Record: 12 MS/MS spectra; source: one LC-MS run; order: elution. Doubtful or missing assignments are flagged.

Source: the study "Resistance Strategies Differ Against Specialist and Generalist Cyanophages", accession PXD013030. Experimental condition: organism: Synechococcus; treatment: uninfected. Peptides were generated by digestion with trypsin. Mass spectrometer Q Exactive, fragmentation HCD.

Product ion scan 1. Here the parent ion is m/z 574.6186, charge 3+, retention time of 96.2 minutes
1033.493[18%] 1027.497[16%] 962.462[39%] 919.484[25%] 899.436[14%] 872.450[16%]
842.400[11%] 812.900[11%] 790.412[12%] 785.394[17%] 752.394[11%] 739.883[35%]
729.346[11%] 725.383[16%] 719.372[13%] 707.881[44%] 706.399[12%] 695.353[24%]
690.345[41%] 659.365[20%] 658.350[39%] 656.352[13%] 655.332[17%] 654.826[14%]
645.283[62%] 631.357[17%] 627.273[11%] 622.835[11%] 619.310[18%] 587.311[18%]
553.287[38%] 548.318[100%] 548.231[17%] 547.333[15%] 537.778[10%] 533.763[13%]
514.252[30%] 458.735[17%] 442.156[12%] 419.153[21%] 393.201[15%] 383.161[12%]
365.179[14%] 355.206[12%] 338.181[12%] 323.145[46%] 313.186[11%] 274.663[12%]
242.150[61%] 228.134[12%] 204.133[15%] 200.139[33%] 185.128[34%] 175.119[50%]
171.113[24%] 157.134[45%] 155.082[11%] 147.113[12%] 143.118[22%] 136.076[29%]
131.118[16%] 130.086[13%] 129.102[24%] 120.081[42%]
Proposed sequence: PTRPGFEGGQM(+15.99)PLYR (very high, 99%)
Cleavages seen: 9 of 14
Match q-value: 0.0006
Neutral mass: 1720.834 Da
Assignments: 120.081 immonium F | 136.076 immonium Y | 171.113 a(2) | 175.119 y(1) | 274.663 y(4)²⁺ | 338.181 y(2) | 355.206 b(3) | 393.201 b(7)²⁺ | 514.252 b(10)²⁺ | 548.318 y(4) | 553.287 precursor-CH4SO³⁺ | 631.357 y(5)-CH4SO | 656.352 b(6) | 695.353 y(5) | 785.394 b(7) | 812.900 y(14)²⁺ | 899.436 b(9) | 1027.497 b(10)

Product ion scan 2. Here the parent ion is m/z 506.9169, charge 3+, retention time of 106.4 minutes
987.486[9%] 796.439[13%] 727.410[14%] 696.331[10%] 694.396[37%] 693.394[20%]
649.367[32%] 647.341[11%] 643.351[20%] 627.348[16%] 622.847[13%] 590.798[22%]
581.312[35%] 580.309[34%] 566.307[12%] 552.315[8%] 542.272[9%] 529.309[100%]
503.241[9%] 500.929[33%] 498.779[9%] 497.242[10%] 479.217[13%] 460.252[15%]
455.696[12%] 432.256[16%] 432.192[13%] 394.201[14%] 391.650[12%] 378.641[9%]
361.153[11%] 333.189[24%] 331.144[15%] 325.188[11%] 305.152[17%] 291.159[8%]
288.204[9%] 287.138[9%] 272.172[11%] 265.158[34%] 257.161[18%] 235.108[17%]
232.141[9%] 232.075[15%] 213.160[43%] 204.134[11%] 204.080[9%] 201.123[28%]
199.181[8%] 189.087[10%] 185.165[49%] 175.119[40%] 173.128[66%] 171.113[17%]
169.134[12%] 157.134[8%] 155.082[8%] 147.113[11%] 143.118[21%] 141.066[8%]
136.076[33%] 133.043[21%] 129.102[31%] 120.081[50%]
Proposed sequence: SLC(+57.02)AVADGTNPVTGR isolated at M+1 (very high, 99%)
Cleavages seen: 10 of 14
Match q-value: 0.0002
Neutral mass: 1517.729 Da (M+1 peak)
Assignments: 133.043 immonium C(cam) | 173.128 a(2) | 175.119 y(1) | 201.123 b(2) | 232.141 y(2) | 265.158 y(5)²⁺ | 331.144 int(C(+57.02)AV) | 333.189 y(3) | 361.153 b(3) | 432.192 b(4) | 432.256 y(4) | 529.309 y(5) | 643.351 y(6) | 987.486 y(10)

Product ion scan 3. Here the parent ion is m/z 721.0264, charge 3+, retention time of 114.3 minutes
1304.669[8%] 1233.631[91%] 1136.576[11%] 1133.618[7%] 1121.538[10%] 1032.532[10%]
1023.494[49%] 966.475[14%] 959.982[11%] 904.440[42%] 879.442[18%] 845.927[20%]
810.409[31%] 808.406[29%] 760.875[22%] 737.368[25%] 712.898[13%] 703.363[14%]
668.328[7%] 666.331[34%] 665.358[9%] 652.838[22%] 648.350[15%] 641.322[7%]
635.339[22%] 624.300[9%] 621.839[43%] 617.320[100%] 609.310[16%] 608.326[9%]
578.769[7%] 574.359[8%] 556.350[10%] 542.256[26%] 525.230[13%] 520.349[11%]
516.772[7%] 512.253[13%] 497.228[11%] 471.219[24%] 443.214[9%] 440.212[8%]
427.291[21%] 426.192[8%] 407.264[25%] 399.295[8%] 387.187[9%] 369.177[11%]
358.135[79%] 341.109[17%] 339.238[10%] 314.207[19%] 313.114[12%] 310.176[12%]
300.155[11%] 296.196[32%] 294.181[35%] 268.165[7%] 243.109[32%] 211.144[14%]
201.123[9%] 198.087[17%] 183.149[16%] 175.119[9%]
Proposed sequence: (+57.02)-GQDLAVDTAPIGSAAAGPHAER (moderate, 70%); else anything else (very low, 30%)
Neutral mass: 2160.057 Da
Assignments: 175.119 y(1) | 183.149 int(PI-CO) | 211.144 int(PI) | 243.109 b(2) | 268.165 int(PIG) | 300.155 int(DLA) | 341.109 b(3)-NH3 | 358.135 b(3) | 387.187 int(AVDT) | 471.219 b(4) | 512.253 y(4) | 525.230 b(5)-NH3 | 542.256 b(5) | 609.310 y(5) | 617.320 y(13)²⁺ | 624.300 b(6)-NH3 | 641.322 b(6) | 652.838 y(14)²⁺ | 666.331 y(6) | 703.363 y(15)²⁺ | 737.368 y(7) | 760.875 y(16)²⁺ | 808.406 y(8) | 810.409 y(17)²⁺ | 845.927 y(18)²⁺ | 879.442 y(9) | 959.982 y(20)²⁺ | 966.475 y(10) | 1023.494 y(11) | 1121.538 b(11)-NH3 | 1136.576 y(12) | 1233.631 y(13) | 1304.669 y(14)

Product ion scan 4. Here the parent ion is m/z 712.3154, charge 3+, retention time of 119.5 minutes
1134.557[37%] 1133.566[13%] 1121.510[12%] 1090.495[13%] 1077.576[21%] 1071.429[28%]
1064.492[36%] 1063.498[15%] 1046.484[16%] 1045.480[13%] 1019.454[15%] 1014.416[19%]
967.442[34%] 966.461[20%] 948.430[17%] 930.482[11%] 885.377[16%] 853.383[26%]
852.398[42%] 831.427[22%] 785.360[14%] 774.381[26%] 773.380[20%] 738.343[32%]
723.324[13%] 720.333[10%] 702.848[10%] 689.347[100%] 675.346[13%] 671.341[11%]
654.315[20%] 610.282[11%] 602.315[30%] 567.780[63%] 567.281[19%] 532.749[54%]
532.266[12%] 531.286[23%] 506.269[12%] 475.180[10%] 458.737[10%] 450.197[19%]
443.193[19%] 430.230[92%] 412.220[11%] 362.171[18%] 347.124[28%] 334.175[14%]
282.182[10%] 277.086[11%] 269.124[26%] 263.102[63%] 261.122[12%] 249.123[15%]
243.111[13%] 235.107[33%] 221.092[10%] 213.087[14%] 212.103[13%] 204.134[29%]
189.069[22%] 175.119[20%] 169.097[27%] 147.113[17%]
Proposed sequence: FPYTTQM(+15.99)EGPN(+0.98)YSATPEGK (high, 95%)
Cleavages seen: 13 of 18
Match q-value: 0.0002
Neutral mass: 2133.924 Da
Assignments: 147.113 y(1) | 204.134 y(2) | 213.087 int(PN(+0.98)) | 261.122 int(PY) | 277.086 int(M(+15.99)E) | 362.171 int(PYT) | 412.220 y(4)-H2O | 430.230 y(4) | 531.286 y(5) | 532.749 y(10)²⁺ | 602.315 y(6) | 610.282 b(5) | 671.341 y(7)-H2O | 689.347 y(7) | 720.333 b(6)-H2O | 738.343 b(6) | 852.398 y(8) | 885.377 b(7) | 967.442 y(9) | 1014.416 b(8) | 1046.484 y(10)-H2O | 1064.492 y(10) | 1071.429 b(9) | 1121.510 y(11)

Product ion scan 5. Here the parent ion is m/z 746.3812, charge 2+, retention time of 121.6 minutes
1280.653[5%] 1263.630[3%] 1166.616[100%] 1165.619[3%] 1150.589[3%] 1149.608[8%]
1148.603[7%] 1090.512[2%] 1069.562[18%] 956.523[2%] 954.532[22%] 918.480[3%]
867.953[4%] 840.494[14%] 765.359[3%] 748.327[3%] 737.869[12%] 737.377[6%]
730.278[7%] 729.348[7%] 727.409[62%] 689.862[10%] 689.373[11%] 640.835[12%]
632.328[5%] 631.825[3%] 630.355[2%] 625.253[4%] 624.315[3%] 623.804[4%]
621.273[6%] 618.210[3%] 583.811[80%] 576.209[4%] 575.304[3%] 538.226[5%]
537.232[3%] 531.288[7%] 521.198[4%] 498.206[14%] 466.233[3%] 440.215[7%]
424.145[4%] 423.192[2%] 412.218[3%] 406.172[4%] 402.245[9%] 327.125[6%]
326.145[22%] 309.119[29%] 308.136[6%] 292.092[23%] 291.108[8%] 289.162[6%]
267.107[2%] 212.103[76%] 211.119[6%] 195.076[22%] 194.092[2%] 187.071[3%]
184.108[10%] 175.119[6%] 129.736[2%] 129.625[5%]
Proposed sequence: NPNPN(+0.98)NLPVELNR (very high, 99%)
Cleavages seen: 11 of 12
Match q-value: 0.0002
Neutral mass: 1490.748 Da
Assignments: 175.119 y(1) | 184.108 a(2) | 194.092 b(2)-H2O | 195.076 b(2)-NH3 | 212.103 b(2) | 289.162 y(2) | 308.136 b(3)-H2O | 309.119 b(3)-NH3 | 326.145 b(3) | 402.245 y(3) | 406.172 b(4)-NH3 | 440.215 int(PN(+0.98)NL) | 521.198 b(5)-NH3 | 531.288 y(4) | 538.226 b(5) | 575.304 y(10)-NH3²⁺ | 583.811 y(10)²⁺ | 630.355 y(5) | 631.825 y(11)-H2O²⁺ | 640.835 y(11)²⁺ | 727.409 y(6) | 737.377 precursor-H2O²⁺ | 737.869 precursor-NH3²⁺ | 748.327 b(7)-NH3 | 765.359 b(7) | 840.494 y(7) | 954.532 y(8) | 1069.562 y(9) | 1090.512 b(10) | 1148.603 y(10)-H2O | 1149.608 y(10)-H2O M+1 | 1166.616 y(10) | 1263.630 y(11)-NH3 | 1280.653 y(11)

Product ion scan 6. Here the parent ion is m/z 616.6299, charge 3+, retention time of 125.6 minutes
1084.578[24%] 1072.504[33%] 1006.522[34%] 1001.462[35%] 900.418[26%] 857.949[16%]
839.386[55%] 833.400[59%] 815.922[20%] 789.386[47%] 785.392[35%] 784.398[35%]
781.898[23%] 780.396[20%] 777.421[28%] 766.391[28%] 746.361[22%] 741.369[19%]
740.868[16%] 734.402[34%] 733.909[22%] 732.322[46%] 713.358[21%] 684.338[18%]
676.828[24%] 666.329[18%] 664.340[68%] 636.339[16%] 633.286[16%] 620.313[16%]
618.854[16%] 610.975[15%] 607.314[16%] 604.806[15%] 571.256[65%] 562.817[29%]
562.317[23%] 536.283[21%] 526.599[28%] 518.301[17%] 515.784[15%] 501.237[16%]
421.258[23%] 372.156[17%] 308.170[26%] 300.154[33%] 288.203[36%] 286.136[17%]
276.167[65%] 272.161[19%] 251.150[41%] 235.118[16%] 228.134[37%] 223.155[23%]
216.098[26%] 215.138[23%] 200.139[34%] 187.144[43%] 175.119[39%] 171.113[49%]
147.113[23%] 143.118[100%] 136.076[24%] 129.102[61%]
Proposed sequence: GITINTAHVEYET(+27.99)DTR (very low, 20%); else GITINT(+27.99)AHVEYETDTR (very low, 15%); else anything else (moderate, 65%)
Positional isomers that this scan does not fully resolve.
Neutral mass: 1846.868 Da
Assignments (best match): 136.076 immonium Y | 143.118 a(2) | 171.113 b(2) | 175.119 y(1) | 272.161 b(3) | 276.167 y(2) | 308.170 int(AHV) | 732.322 y(12)²⁺ | 839.386 y(14)²⁺

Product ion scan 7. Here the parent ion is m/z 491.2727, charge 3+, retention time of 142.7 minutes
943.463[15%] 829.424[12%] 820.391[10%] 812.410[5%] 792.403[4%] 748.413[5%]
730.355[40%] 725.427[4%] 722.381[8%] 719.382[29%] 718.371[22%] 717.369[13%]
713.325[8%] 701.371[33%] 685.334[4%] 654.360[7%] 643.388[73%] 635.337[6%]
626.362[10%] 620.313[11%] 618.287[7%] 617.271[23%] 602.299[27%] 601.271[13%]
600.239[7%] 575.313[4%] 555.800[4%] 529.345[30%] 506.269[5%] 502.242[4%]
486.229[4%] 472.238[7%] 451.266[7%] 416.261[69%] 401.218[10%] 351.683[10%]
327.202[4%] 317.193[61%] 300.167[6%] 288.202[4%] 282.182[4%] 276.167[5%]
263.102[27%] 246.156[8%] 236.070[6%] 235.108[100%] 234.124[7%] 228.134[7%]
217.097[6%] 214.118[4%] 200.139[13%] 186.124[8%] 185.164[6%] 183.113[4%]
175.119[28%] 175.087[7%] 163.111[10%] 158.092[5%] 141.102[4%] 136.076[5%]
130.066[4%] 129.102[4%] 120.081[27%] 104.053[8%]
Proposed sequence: (+57.02)-MNKADLVNLVAAR (low, 55%); else MNK(+57.02)ADLVNLVAAR (very low, 15%); else anything else (very low, 30%)
Positional isomers that this scan does not fully resolve.
Neutral mass: 1470.796 Da
Assignments (best match): 104.053 immonium M | 158.092 y(1)-NH3 | 175.119 y(1) | 186.124 int(VN-CO) | 200.139 int(KA) | 214.118 int(VN) | 228.134 int(NL) | 246.156 y(2) | 300.167 y(3)-NH3 | 317.193 y(3) | 327.202 int(LVN) | 416.261 y(4) | 472.238 b(8)²⁺ | 502.242 b(4) | 529.345 y(5) | 600.239 b(5)-NH3 | 617.271 b(5) | 626.362 y(6)-NH3 | 643.388 y(6) | 713.325 b(6)-NH3 | 725.427 y(7)-NH3 | 730.355 b(6) | 829.424 b(7) | 943.463 b(8)

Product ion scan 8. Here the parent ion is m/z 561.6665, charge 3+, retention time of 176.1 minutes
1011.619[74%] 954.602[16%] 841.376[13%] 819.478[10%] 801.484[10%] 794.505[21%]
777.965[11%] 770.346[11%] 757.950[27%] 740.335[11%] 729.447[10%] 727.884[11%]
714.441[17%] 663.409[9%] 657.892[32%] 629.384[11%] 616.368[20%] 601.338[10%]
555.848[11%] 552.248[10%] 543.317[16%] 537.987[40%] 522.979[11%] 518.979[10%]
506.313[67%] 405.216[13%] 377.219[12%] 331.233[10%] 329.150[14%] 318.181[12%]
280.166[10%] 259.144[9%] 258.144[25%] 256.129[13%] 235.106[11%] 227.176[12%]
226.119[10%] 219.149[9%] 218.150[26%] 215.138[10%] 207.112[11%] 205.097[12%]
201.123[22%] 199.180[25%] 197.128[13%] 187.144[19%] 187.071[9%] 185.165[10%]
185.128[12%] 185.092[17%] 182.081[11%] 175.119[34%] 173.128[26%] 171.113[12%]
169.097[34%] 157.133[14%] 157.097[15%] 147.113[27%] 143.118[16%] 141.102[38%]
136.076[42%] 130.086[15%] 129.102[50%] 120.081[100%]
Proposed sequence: APSLGFVPLK(+57.02)GDILAK (moderate, 70%); else anything else (very low, 30%)
Neutral mass: 1681.978 Da
Assignments: 120.081 immonium F | 129.102 y(1)-H2O | 130.086 y(1)-NH3 | 141.102 a(2) | 143.118 int(LG-CO) | 147.113 y(1) | 157.097 int(PS-CO) | 157.133 int(LA-CO) | 169.097 b(2) | 171.113 int(LG) | 185.092 int(PS) | 185.128 int(LA) | 197.128 int(VP) | 199.180 int(IL-CO) | 201.123 y(2)-NH3 | 205.097 int(GF) | 218.150 y(2) | 227.176 int(IL) | 256.129 b(3) | 258.144 int(SLG) | 318.181 int(LGF) | 331.233 y(3) | 405.216 int(SLGF) | 506.313 y(9)²⁺ | 537.987 y(15)³⁺ | 555.848 y(10)²⁺ | 601.338 int(PSLGFV) | 616.368 y(6) | 629.384 y(11)²⁺ | 657.892 y(12)²⁺ | 714.441 y(13)²⁺ | 757.950 y(14)²⁺ | 801.484 y(7) | 1011.619 y(9)

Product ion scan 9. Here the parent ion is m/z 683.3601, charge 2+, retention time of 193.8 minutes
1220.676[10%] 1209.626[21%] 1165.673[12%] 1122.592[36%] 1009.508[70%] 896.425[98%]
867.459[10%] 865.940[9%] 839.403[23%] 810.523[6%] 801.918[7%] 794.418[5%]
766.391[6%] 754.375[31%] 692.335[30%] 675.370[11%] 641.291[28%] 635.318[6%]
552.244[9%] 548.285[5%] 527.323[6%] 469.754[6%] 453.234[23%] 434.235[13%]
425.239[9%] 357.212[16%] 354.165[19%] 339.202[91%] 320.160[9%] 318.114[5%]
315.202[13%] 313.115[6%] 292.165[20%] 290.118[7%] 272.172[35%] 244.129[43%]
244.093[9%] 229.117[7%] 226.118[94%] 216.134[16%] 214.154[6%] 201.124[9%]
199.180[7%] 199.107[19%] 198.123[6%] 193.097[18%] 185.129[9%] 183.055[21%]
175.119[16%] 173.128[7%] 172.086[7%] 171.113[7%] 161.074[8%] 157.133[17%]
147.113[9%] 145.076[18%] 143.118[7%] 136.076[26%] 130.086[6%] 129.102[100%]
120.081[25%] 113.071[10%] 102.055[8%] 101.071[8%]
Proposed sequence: (+57.02)-VSILGFGSFEPR (high, 85%); else anything else (very low, 15%)
Cleavages seen: 10 of 11
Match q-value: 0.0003
Neutral mass: 1364.706 Da
Assignments: 102.055 immonium E | 120.081 immonium F | 129.102 a(1) | 143.118 int(LG-CO) | 171.113 int(LG) | 173.128 int(SI-CO) | 175.119 y(1) | 201.124 int(SI) | 216.134 a(2) | 226.118 b(2)-H2O | 244.129 b(2) | 272.172 y(2) | 339.202 b(3)-H2O | 357.212 b(3) | 527.323 b(5) | 548.285 y(4) | 635.318 y(5) | 692.335 y(6) | 839.403 y(7) | 896.425 y(8) | 1009.508 y(9) | 1122.592 y(10) | 1209.626 y(11)

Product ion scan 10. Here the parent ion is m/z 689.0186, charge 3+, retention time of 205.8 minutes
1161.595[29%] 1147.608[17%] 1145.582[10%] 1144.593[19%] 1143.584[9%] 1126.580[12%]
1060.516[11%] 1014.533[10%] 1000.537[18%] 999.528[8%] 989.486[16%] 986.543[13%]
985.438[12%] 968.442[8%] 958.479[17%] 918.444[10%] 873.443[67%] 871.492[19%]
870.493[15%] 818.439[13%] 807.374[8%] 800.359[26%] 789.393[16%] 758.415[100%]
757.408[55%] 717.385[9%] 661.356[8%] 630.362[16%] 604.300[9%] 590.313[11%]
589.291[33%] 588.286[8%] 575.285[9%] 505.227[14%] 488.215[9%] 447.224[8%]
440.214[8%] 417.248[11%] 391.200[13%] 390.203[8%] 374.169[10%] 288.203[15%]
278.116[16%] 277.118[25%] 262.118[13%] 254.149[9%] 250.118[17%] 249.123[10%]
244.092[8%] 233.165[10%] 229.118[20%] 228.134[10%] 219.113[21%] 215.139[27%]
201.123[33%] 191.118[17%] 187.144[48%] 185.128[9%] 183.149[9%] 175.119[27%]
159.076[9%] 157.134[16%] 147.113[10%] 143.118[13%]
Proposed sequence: FAMN(+0.98)GALTIGTLDGANVEIR isolated at M+1 (high, 90%)
Cleavages seen: 9 of 19
Neutral mass: 2064.034 Da (M+1 peak)
Assignments: 175.119 y(1) | 191.118 a(2) | 219.113 b(2) | 244.092 int(N(+0.98)GA) | 288.203 y(2) | 417.248 y(3) | 630.362 y(5) | 758.415 y(7) | 807.374 b(8) | 873.443 y(8) | 1060.516 b(11)-H2O | 1126.580 y(11)-H2O | 1144.593 y(11)

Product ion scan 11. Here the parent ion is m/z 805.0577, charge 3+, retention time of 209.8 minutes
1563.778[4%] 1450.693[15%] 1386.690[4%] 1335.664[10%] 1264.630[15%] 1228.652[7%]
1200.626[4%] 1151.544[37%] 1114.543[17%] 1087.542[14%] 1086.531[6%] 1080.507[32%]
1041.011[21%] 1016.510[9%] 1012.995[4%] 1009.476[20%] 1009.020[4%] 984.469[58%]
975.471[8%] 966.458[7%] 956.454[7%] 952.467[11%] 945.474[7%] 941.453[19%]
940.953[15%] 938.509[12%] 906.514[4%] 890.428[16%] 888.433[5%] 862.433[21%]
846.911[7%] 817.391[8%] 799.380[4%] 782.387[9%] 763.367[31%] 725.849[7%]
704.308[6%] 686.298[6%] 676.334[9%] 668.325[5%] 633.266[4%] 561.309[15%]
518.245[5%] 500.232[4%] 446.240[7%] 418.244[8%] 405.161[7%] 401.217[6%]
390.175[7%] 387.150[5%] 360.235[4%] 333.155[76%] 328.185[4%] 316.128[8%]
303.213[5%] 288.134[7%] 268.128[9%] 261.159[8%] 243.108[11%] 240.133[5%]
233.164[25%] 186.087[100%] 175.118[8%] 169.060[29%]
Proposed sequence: GQFISTSEIDALAAM(+15.99)VSDSNK(+57.02)R (moderate, 70%); else anything else (very low, 30%)
Neutral mass: 2412.151 Da
Assignments: 169.060 b(2)-NH3 | 175.118 y(1) | 186.087 b(2) | 233.164 int(FI-CO) | 261.159 int(FI) | 316.128 b(3)-NH3 | 333.155 b(3) | 360.235 y(2) | 405.161 int(STSE) | 418.244 a(4) | 446.240 b(4) | 561.309 y(4) | 676.334 y(5) | 725.849 y(13)²⁺ | 763.367 y(6) | 782.387 y(14)²⁺ | 799.380 precursor-NH3³⁺ | 846.911 y(15)²⁺ | 862.433 y(7) | 890.428 y(16)²⁺ | 940.953 y(17)²⁺ | 941.453 y(17)²⁺ M+1 | 945.474 b(9)-H2O | 952.467 y(18)-CH4SO²⁺ | 975.471 y(18)-H2O²⁺ | 984.469 y(18)²⁺ | 1009.476 y(8) | 1016.510 y(9)-CH4SO | 1041.011 y(19)²⁺ | 1080.507 y(9) | 1087.542 y(10)-CH4SO | 1114.543 y(20)²⁺ | 1151.544 y(10) | 1200.626 y(11)-CH4SO | 1264.630 y(11) | 1335.664 y(12) | 1386.690 b(14)-H2O | 1450.693 y(13) | 1563.778 y(14)

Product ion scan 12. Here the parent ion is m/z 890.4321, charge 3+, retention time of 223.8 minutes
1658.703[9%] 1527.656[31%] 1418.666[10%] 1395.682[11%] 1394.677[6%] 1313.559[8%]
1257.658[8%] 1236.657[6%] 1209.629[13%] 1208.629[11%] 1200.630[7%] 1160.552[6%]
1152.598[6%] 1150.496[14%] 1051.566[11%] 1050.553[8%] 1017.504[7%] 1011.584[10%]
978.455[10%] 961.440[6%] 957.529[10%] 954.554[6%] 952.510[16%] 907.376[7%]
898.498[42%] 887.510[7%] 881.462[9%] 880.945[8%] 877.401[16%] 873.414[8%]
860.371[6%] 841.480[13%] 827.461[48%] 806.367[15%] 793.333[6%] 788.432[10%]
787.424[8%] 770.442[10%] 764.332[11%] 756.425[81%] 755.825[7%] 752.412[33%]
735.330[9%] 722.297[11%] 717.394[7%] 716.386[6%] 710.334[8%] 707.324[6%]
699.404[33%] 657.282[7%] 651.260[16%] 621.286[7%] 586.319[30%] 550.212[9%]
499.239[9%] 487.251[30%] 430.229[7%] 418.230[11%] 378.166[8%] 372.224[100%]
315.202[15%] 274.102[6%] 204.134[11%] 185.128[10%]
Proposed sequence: AISEGYNAATGDYVDMLAAGIVDPAK(+57.02) (moderate, 70%); else AISEGYNAATGDYVDMLAAGIVD(+57.02)PAK (very low, 5%); else anything else (very low, 25%)
Positional isomers that this scan does not fully resolve.
Neutral mass: 2668.274 Da
Assignments (best match): 185.128 b(2) | 204.134 y(1) | 274.102 int(SEG) | 372.224 y(3) | 378.166 int(DYV) | 487.251 y(4) | 586.319 y(5) | 621.286 b(6) | 699.404 y(6) | 735.330 b(7) | 756.425 y(7) | 806.367 b(8) | 827.461 y(8) | 860.371 b(9)-NH3 | 877.401 b(9) | 898.498 y(9) | 978.455 b(10) | 1011.584 y(10) | 1150.496 b(12) | 1257.658 y(12) | 1313.559 b(13) | 1527.656 b(15) | 1658.703 b(16)